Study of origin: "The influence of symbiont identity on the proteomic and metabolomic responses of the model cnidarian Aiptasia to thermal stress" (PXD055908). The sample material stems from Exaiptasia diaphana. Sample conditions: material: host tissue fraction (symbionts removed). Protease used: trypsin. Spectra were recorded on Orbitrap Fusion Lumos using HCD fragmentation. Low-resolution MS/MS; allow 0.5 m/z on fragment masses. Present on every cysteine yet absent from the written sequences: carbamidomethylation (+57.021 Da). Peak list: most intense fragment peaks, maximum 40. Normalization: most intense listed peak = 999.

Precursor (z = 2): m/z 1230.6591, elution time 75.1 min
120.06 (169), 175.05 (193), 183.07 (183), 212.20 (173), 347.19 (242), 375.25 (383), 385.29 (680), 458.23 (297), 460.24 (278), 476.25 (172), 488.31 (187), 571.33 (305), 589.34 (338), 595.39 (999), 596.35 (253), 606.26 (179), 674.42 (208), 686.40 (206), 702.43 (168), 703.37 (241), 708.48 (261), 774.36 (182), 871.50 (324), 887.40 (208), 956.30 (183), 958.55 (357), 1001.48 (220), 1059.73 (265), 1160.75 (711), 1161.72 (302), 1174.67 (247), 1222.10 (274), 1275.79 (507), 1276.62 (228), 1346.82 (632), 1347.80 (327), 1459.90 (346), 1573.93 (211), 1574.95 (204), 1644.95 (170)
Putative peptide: LPGGYTLNANLADTTSYLPIPLR (prob. 0.99)
Explained intensity: 75% | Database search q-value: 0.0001 | Source protein: Uncharacterized protein (A0A913YWH6) | Location: 187-209 | Species: Exaiptasia diaphana | Measured neutral mass: 2459.304 Da | Residues whose order the peaks leave open: L1-Y5, P19-I20, P21-L22
Ions assigned:
120.06 169 unassigned
175.05 193 y1
183.07 183 a2
212.20 173 unassigned
347.19 242 unassigned
375.25 383 unassigned
385.29 680 y3
458.23 297 unassigned
460.24 278 a5
476.25 172 unassigned
488.31 187 b5
571.33 305 b6-H2O
589.34 338 b6
595.39 999 y5
596.35 253 y5 M+1
606.26 179 unassigned
674.42 208 a7
686.40 206 unassigned
702.43 168 b7
703.37 241 unassigned
708.48 261 y6
774.36 182 unassigned
871.50 324 y7
887.40 208 b9
956.30 183 unassigned
958.55 357 y8
1001.48 220 b10
1059.73 265 y9
1160.75 711 y10
1161.72 302 y10 M+1
1174.67 247 unassigned
1222.10 274 unassigned
1275.79 507 y11
1276.62 228 y11 M+1
1346.82 632 y12
1347.80 327 y12 M+1
1459.90 346 y13
1573.93 211 y14
1574.95 204 y14 M+1
1644.95 170 y15